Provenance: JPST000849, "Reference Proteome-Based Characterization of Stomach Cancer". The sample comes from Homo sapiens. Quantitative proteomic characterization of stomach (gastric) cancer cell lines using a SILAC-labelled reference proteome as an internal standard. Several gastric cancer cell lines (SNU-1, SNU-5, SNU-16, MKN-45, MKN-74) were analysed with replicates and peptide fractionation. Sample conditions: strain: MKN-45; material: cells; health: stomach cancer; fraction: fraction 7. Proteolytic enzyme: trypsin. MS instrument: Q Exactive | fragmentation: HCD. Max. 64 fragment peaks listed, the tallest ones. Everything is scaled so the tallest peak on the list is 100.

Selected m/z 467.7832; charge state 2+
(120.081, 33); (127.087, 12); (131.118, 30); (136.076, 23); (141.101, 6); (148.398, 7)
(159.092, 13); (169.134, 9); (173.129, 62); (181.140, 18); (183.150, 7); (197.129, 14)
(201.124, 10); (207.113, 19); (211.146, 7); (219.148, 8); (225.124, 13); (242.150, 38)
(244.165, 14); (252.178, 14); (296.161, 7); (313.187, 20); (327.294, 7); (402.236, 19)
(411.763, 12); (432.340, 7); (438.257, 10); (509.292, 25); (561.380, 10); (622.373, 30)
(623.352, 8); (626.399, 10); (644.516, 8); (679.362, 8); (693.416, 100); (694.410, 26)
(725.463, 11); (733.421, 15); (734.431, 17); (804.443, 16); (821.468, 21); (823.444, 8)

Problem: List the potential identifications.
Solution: IQAIAWAR[+6.0201] (confidence 0.99)

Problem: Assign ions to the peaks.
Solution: Imm-W at 159.092, y1+ at 181.140, b2-NH3+ at 225.124, b2+ at 242.150, y2+ at 252.178, b3-NH3+ at 296.161, b3+ at 313.187, y3+ at 438.257, y4+ at 509.292, y5+ at 622.373, y6+ at 693.416, y7-NH3+ at 804.443, y7+ at 821.468

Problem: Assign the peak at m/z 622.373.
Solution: The peak at m/z 622.373 belongs to y5+, i.e. the last 5 residues (IAWAR), charge 1+.

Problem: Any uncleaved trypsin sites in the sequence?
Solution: No, none.

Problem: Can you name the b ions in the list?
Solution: b2 and b3.

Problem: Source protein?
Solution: CTP synthase 1 (CTPS1, P17812), residues 382 to 389.